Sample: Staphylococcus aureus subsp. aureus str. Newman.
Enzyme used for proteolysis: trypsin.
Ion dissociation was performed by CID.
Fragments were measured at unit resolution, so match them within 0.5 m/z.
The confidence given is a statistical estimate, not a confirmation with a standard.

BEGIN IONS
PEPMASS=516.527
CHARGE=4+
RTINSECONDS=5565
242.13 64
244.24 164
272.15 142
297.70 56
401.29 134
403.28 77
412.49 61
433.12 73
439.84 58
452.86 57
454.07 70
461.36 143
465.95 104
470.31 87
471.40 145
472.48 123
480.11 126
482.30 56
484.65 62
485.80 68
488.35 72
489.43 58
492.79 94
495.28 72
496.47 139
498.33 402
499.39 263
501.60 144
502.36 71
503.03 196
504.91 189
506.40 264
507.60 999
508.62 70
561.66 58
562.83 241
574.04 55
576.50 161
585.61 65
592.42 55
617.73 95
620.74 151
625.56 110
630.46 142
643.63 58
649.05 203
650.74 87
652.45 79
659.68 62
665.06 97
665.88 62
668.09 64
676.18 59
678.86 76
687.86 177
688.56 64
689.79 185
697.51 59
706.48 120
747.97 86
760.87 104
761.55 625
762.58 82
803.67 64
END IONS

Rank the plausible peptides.
K(+8)ALTETDGDIDK(+8)AIDYLR(+10) (99%)

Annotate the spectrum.
461.36 y3
470.31 b9 2+
562.83 y9 2+
576.50 y4
620.74 y10 2+
649.05 y11 2+
687.86 b13 2+
706.48 y12 2+

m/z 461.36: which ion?
The m/z 461.36 peak is y3, meaning the last 3 residues (YLR), charge 1+.

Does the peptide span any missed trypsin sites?
Count: 0.